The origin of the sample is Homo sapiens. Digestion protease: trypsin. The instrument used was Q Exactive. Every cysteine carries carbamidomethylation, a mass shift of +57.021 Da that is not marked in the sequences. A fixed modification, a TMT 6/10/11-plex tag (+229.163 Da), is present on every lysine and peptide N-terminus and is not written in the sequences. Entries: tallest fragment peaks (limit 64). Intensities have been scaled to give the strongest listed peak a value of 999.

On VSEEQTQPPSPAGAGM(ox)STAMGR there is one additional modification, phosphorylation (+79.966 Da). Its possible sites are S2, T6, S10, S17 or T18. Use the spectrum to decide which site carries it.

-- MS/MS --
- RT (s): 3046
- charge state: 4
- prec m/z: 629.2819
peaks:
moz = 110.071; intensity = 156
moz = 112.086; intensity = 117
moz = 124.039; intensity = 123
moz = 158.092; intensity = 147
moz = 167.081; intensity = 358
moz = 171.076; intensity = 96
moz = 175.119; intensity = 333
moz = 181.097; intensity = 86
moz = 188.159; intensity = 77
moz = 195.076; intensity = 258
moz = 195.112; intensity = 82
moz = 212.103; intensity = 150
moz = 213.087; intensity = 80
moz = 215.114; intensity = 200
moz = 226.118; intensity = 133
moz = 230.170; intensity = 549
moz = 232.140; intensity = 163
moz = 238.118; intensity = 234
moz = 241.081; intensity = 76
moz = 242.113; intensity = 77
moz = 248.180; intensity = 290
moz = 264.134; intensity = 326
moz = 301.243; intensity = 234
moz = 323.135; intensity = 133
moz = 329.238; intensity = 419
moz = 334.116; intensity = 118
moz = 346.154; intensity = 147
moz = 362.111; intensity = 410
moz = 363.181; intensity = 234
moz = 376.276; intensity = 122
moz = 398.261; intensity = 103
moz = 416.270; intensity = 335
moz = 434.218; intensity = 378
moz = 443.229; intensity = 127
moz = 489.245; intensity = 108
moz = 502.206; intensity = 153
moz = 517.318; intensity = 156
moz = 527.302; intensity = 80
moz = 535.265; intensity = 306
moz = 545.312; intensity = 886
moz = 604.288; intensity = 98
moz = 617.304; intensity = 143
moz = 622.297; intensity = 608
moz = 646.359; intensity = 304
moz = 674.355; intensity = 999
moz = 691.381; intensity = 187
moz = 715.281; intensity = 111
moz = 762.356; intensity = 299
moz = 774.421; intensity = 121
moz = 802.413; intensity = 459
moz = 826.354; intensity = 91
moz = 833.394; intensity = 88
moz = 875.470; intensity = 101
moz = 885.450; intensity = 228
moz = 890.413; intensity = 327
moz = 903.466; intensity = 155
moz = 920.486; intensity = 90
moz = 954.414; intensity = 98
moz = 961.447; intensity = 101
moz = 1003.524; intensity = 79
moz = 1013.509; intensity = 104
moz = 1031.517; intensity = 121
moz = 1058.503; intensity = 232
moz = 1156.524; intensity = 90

The modified site is S10, giving VSEEQTQPPS(ph)PAGAGM(ox)STAMGR. The modification must be on S10, not on T6, to fit b_6 at 903.466 and b_7 at 1031.517. Localization to S10 is in line with y_6 at 622.297, y_8 at 826.354 and y_10 at 954.414; localization to S17 is not. b_3 at 545.312, b_4 at 674.355 and b_5 at 802.413 will fit S10 but will not fit S2.

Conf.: 90%
Peaks accounted for: 112.09 -> Imm-R-NH3; 158.09 -> y_1-NH3; 175.12 -> y_1; 195.11 -> int(PP); 215.11 -> y_2-NH3; 226.12 -> int(QP); 230.17 -> cleaved tag; 232.14 -> y_2; 301.24 -> a_1; 329.24 -> b_1; 346.15 -> y_3-NH3; 362.11 -> int(PPS(ph)); 363.18 -> y_3; 398.26 -> b_2-H2O; 416.27 -> b_2; 434.22 -> y_4; 517.32 -> a_3; 527.30 -> b_3-H2O; 535.27 -> y_5; 545.31 -> b_3; 604.29 -> y_6-H2O; 622.30 -> y_6; 646.36 -> a_4; 674.36 -> b_4; 762.36 -> y_8-CH4SO; 774.42 -> a_5; 802.41 -> b_5; 826.35 -> y_8; 833.39 -> y_9-CH4SO; 875.47 -> a_6; 885.45 -> b_6-H2O; 890.41 -> y_10-CH4SO; 903.47 -> b_6; 954.41 -> y_10; 961.45 -> y_11-CH4SO; 1003.52 -> a_7; 1013.51 -> b_7-H2O; 1031.52 -> b_7; 1058.50 -> y_12-CH4SO